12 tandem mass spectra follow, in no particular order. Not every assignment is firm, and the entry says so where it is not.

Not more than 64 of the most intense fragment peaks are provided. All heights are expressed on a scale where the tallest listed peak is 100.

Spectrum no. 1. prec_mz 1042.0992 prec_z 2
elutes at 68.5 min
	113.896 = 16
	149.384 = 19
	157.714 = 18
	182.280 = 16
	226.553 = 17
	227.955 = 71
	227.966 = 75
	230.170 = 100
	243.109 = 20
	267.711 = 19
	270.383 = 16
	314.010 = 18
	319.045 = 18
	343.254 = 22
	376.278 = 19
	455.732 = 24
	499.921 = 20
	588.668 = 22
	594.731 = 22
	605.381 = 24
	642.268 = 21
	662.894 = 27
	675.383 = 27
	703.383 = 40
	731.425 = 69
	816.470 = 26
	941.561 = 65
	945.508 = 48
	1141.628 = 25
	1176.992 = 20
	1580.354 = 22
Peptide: [+229.1629]-LSSGELEPVPLPNSGK[+229.1629] picked at isotope +1, probability 90%
Fragment matches:
mz,ion
376.278,y1
731.425,y5
941.561,y7
343.254,b1
703.383,b5
816.470,b6
945.508,b7
1141.628,b9
675.383,a5
230.170,tag ion

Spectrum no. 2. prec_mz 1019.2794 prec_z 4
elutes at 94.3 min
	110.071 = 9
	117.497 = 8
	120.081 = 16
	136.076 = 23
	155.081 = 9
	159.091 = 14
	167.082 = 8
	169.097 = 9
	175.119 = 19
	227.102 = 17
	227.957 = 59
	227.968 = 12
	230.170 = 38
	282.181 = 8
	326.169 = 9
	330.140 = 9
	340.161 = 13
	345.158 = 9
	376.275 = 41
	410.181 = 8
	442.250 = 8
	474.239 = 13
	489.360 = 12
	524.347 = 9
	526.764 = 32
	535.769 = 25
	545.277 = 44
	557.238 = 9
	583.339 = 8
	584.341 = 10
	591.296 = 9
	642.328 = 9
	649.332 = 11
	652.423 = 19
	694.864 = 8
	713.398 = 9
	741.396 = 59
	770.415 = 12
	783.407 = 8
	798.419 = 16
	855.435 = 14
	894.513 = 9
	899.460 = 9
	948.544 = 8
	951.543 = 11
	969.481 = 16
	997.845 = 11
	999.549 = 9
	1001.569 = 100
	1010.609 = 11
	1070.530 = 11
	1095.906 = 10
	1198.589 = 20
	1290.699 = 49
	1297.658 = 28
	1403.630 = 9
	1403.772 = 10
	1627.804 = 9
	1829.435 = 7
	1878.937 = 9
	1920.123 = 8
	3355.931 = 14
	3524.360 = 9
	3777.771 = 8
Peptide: [+229.1629]-DEAPVGGNTQVPGIYSWPEVC[+57.0215]ALLPNQNNAYLK[+229.1629] picked at isotope +1, probability 99%
Fragment matches:
mz,ion
376.275,y1
489.360,y2
652.423,y3
951.543,y6
1290.699,y9
1403.772,y10
474.239,b2
545.277,b3
642.328,b4
741.396,b5
798.419,b6
855.435,b7
969.481,b8
1070.530,b9
1198.589,b10
1297.658,b11
713.398,a5
326.169,internal PEV
330.140,internal GGNT
340.161,internal PNQ
345.158,internal C[+57.0215]AL
557.238,internal PEVC[+57.0215]A
136.076,imm. Y
159.091,imm. W
230.170,tag ion

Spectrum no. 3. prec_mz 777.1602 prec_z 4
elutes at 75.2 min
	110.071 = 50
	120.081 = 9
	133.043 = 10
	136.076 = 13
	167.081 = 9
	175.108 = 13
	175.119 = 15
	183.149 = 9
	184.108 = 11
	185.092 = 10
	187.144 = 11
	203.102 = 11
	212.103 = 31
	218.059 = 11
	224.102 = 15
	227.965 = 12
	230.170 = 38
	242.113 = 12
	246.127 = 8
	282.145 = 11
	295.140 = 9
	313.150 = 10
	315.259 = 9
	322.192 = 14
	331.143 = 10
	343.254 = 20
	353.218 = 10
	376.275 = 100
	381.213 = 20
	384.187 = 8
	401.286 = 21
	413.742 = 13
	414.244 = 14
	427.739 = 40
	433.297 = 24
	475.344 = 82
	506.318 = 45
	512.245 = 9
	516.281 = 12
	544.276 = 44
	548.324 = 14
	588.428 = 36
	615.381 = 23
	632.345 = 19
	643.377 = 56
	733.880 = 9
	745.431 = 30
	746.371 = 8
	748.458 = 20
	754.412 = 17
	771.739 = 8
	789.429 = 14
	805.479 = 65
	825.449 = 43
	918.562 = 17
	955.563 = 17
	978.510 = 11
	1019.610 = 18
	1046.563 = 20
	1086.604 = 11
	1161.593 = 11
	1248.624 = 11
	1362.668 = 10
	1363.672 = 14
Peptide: TTPPSVYPLAP[+15.9949]GSAAQTNSMVTLGC[+57.0215]LVK[+229.1629], probability 60%; alternatively TTPPSVYPLAPGSAAQTNSM[+15.9949]VTLGC[+57.0215]LVK[+229.1629], probability 25%
Fragment matches under the best match:
mz,ion
376.275,y1
475.344,y2
588.428,y3
748.458,y4
805.479,y5
918.562,y6
1019.610,y7
203.102,b2
746.371,b7
185.092,b2-H2O
282.145,b3-H2O
175.108,a2
242.113,internal AP[+15.9949]G
331.143,internal LGC[+57.0215]
381.213,internal PPSV
544.276,internal PPSVY
133.043,imm. C(cam)
136.076,imm. Y
230.170,tag ion

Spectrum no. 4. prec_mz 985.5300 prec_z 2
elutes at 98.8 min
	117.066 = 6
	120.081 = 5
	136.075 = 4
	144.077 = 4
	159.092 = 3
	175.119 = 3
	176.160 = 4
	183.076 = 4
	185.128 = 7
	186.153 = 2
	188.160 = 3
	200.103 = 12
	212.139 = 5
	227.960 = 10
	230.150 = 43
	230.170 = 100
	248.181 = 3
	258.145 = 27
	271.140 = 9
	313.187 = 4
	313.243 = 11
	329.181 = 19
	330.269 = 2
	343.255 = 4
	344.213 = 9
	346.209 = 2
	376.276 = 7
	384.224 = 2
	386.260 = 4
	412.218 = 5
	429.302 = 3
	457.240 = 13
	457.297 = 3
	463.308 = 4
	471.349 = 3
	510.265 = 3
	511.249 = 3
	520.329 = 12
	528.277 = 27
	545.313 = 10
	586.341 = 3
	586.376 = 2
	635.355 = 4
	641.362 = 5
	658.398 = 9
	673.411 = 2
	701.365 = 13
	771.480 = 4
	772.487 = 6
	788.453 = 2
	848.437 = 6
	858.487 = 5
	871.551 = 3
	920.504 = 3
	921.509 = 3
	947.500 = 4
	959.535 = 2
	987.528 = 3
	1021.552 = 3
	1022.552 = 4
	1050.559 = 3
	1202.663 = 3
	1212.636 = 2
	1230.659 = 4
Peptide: [+229.1629]-NLEDFVTWVDGSK[+229.1629] picked at isotope +2, probability 99%
Fragment matches:
mz,ion
376.276,y1
463.308,y2
520.329,y3
635.355,y4
920.504,y6
1021.552,y7
344.213,b1
457.297,b2
586.341,b3
701.365,b4
848.437,b5
947.500,b6
429.302,a2
120.081,imm. F
159.092,imm. W
230.170,tag ion
921.509,y6 isotope
1022.552,y7 isotope

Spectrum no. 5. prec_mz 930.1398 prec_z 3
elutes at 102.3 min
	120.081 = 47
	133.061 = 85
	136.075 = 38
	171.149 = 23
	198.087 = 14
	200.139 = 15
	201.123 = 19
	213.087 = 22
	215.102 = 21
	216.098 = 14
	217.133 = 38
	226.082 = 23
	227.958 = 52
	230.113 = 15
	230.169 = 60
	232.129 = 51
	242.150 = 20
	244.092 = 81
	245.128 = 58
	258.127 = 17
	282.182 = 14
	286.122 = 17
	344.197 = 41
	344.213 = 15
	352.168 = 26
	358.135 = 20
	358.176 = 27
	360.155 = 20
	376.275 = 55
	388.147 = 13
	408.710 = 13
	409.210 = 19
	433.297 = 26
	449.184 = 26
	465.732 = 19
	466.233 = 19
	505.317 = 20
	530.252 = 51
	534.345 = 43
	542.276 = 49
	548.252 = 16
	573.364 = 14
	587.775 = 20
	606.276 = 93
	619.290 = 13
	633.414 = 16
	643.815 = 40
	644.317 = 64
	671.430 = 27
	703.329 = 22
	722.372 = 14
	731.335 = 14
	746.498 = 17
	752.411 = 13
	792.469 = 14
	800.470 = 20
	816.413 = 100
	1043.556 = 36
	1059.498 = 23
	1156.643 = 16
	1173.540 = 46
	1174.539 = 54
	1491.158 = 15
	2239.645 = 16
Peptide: [+229.1629]-NM[+15.9949]DPLNENIVSLLQGSQDPFVVN, probability 90%
Fragment matches:
mz,ion
133.061,y1
232.129,y2
344.213,b1
606.276,b3
703.329,b4
816.413,b5
1059.498,b7
1173.540,b8
215.102,y2-NH3
542.276,b3-CH4SO
752.411,b5-CH4SO
344.197,internal PFV
358.135,internal NEN
360.155,internal DPF
388.147,internal GSQD
120.081,imm. F
230.169,tag ion
1174.539,b8 isotope

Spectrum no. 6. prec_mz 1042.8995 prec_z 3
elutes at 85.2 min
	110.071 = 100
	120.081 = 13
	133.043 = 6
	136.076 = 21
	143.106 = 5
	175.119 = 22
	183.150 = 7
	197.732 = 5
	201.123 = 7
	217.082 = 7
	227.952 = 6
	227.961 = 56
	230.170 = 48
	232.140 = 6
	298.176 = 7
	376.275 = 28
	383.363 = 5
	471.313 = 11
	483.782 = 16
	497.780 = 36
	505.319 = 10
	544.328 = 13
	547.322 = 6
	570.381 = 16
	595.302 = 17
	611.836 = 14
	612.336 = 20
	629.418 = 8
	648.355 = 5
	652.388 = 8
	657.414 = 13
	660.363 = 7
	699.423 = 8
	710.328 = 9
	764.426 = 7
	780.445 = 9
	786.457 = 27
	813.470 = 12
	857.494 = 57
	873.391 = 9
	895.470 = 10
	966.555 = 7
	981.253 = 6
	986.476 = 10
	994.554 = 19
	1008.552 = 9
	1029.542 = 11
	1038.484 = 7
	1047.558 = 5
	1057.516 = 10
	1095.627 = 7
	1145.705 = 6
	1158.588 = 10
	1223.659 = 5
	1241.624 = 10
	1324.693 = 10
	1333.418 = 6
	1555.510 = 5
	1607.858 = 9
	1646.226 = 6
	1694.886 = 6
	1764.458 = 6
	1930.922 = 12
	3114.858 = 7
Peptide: [+229.1629]-VTGGIEAHVEPISPSVDTVIDQFEK[+229.1629] picked at isotope +1, probability 99%
Fragment matches:
mz,ion
376.275,y1
505.319,y2
652.388,y3
780.445,y4
895.470,y5
1008.552,y6
544.328,b4
657.414,b5
786.457,b6
857.494,b7
994.554,b8
497.780,b8++
611.836,b10++
660.363,b11++
629.418,a5
966.555,a8
201.123,internal IS
217.082,internal DT
298.176,internal PIS
110.071,imm. H
120.081,imm. F
230.170,tag ion
612.336,b10++ isotope

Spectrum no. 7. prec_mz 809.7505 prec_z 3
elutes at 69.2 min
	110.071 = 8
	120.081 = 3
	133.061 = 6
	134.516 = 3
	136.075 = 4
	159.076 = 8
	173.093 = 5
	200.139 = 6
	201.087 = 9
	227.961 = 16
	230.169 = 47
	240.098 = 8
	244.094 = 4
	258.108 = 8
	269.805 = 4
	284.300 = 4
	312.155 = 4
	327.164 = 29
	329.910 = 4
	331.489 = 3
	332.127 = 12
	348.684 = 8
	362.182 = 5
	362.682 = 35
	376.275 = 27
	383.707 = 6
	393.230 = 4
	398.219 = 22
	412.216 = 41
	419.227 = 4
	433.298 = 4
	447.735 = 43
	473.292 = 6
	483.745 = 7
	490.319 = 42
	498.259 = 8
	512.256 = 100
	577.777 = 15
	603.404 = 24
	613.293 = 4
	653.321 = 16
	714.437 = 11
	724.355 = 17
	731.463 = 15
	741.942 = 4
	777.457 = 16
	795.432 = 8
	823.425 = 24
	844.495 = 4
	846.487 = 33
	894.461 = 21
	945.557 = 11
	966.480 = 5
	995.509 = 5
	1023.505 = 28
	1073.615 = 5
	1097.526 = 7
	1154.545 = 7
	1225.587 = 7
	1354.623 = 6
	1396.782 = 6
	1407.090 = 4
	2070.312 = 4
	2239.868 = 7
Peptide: [+229.1629]-H[+57.0215]NDAVAEMAEQVDQLNK[+229.1629], probability 70%
Fragment matches:
mz,ion
376.275,y1
490.319,y2
603.404,y3
731.463,y4
846.487,y5
945.557,y6
1073.615,y7
653.321,b3
327.164,b3++
724.355,b4
362.682,b4++
823.425,b5
412.216,b5++
894.461,b6
447.735,b6++
1023.505,b7
512.256,b7++
1154.545,b8
577.777,b8++
1225.587,b9
613.293,b9++
1354.623,b10
473.292,y2-NH3
714.437,y4-NH3
795.432,a5
995.509,a7
173.093,internal AE-CO
201.087,internal AE
240.098,internal EQ-H2O
244.094,internal DQ
258.108,internal EQ
332.127,internal AEM
110.071,imm. H
230.169,tag ion

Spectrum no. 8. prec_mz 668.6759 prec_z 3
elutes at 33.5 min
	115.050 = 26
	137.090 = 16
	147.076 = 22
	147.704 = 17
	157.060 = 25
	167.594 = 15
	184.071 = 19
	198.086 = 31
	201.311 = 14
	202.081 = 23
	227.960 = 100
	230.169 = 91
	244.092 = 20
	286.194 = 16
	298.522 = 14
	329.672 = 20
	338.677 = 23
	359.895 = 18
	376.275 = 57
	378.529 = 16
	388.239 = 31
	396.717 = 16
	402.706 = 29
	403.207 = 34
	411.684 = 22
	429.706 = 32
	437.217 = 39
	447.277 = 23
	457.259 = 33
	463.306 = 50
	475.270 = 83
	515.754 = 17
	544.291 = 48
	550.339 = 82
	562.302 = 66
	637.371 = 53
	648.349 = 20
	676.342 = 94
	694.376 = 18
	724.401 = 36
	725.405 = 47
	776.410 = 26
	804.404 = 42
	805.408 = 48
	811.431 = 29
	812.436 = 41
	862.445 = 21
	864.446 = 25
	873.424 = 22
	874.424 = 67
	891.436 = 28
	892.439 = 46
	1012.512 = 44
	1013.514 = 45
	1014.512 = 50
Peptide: [+229.1629]-SASSNQSVGGSSSSSSK[+229.1629] picked at isotope +2, probability 99%
Fragment matches:
mz,ion
376.275,y1
463.306,y2
550.339,y3
637.371,y4
724.401,y5
811.431,y6
1012.512,y9
388.239,b2
475.270,b3
562.302,b4
676.342,b5
804.404,b6
891.436,b7
457.259,b3-H2O
544.291,b4-H2O
873.424,b7-H2O
447.277,a3
648.349,a5
776.410,a6
115.050,internal GG
184.071,internal SN-H2O
202.081,internal SN
230.169,tag ion
725.405,y5 isotope
805.408,b6 isotope
812.436,y6 isotope
874.424,b7-H2O isotope
892.439,b7 isotope
1013.514,y9 isotope
1014.512,y9 2nd isotope

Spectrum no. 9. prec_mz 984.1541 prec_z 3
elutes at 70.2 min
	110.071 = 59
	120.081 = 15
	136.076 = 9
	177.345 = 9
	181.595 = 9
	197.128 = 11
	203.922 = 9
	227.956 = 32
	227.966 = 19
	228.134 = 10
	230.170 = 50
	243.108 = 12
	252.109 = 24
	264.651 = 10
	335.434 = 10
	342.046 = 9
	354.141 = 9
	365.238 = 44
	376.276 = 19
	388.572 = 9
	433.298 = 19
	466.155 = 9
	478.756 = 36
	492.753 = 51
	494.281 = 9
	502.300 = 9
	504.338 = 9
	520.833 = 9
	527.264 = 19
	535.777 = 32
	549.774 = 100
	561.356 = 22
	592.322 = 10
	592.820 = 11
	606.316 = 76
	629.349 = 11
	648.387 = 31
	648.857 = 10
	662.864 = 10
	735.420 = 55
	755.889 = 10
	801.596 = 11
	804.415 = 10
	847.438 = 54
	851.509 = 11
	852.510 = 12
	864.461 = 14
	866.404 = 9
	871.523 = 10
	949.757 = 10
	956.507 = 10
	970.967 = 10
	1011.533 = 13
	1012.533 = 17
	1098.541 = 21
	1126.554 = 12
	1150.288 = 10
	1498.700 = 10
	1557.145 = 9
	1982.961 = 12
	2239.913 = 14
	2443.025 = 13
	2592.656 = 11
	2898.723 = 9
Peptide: [+229.1629]-EIET[-18.0106]YHNLLEGGQEDFESSGAGK[+229.1629], probability 40%; alternatively [+229.1629]-E[-18.0106]IETYHNLLEGGQEDFESSGAGK[+229.1629], probability 25%; alternatively [+229.1629]-EIE[-18.0106]TYHNLLEGGQEDFESSGAGK[+229.1629], probability 25%
Fragment matches under the best match:
mz,ion
376.276,y1
433.298,y2
504.338,y3
561.356,y4
648.387,y5
735.420,y6
864.461,y7
1011.533,y8
1126.554,y9
847.438,b5
492.753,b6++
1098.541,b7
549.774,b7++
606.316,b8++
662.864,b9++
755.889,b11++
228.134,internal NL
243.108,internal GGQ
252.109,internal HN
110.071,imm. H
120.081,imm. F
136.076,imm. Y
230.170,tag ion

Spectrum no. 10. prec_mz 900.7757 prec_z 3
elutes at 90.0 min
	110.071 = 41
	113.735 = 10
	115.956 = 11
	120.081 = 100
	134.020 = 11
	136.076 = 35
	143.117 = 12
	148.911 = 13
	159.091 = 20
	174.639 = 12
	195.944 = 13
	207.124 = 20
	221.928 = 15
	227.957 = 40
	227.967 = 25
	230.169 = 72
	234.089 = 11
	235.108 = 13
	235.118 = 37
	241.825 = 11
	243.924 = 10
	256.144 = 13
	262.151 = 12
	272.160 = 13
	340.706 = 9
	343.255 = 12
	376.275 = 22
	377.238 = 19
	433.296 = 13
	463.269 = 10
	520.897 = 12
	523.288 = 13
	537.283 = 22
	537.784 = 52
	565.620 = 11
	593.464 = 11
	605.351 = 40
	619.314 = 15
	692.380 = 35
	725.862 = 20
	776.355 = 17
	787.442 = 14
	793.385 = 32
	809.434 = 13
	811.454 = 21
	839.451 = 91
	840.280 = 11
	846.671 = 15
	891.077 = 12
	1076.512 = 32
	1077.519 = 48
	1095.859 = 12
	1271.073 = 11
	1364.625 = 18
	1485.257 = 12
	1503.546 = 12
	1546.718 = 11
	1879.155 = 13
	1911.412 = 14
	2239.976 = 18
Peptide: [+229.1629]-FLDSFPHYVDATPWPASFESR picked at isotope +2, probability 90%
Fragment matches:
mz,ion
262.151,y2
793.385,y7
1076.512,y9
377.238,b1
605.351,b3
692.380,b4
839.451,b5
537.283,b7++
725.862,b10++
776.355,y7-NH3
811.454,a5
110.071,imm. H
120.081,imm. F
136.076,imm. Y
159.091,imm. W
230.169,tag ion
537.784,b7++ isotope
1077.519,y9 isotope

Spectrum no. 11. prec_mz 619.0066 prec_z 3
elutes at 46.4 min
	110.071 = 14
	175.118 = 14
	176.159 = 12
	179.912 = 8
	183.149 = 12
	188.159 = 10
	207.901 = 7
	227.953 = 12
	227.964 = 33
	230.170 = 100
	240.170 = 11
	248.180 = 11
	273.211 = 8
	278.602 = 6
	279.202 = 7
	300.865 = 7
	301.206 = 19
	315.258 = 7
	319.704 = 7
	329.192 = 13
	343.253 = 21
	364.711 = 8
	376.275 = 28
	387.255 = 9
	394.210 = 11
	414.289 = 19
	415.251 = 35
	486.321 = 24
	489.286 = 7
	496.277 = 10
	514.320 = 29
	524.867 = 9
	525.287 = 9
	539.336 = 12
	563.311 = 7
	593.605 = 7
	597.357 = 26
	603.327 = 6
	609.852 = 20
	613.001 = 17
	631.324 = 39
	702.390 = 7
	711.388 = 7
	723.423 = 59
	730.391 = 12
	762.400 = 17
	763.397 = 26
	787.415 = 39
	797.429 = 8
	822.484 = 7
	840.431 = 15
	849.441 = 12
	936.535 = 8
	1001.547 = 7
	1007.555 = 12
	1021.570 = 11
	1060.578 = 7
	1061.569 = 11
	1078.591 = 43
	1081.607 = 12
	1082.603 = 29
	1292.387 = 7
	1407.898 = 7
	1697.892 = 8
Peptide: [+229.1629]-SEAGGVGPIESVGRPGR picked at isotope +1, probability 90%
Fragment matches:
mz,ion
175.118,y1
329.192,y3
364.711,y7++
631.324,b5
730.391,b6
787.415,b7
525.287,y5-NH3
711.388,y7-NH3
840.431,y8-NH3
489.286,a3
603.327,a5
613.001,prec-NH3+++
230.170,tag ion

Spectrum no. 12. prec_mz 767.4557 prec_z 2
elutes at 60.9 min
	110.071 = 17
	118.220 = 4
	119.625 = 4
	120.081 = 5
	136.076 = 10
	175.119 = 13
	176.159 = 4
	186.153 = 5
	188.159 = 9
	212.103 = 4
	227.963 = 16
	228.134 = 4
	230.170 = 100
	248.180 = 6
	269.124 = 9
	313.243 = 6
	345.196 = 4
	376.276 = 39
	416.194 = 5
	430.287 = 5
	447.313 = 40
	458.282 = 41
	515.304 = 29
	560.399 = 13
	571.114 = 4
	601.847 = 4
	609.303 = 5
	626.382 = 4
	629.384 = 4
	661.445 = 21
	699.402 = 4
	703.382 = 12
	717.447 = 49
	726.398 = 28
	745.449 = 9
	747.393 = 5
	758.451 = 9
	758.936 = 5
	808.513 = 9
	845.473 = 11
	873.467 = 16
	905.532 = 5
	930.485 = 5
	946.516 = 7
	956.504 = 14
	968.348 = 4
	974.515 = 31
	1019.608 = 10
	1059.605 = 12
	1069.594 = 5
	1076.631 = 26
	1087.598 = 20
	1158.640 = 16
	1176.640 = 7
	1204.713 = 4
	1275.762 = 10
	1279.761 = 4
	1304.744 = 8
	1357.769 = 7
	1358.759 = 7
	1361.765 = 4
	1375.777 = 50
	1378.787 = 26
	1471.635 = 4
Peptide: [+229.1629]-K[+100.0160]GPNFTIAK[+229.1629], probability 90%
Fragment matches:
mz,ion
376.276,y1
447.313,y2
560.399,y3
661.445,y4
808.513,y5
1019.608,y7
1076.631,y8
458.282,b1
515.304,b2
726.398,b4
873.467,b5
974.515,b6
1087.598,b7
1158.640,b8
905.532,y6-NH3
1059.605,y8-NH3
956.504,b6-H2O
1069.594,b7-H2O
430.287,a1
845.473,a5
946.516,a6
758.451,prec-H2O++
758.936,prec-NH3++
212.103,internal PN
269.124,internal GPN
416.194,internal GPNF
120.081,imm. F
230.170,tag ion

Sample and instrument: The sample was taken from Drosophila melanogaster. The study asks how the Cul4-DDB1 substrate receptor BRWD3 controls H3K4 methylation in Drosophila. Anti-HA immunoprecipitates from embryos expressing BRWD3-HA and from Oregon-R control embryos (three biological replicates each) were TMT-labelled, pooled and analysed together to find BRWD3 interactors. enzyme=trypsin. The instrument was Orbitrap Fusion, and the fragmentation method was HCD.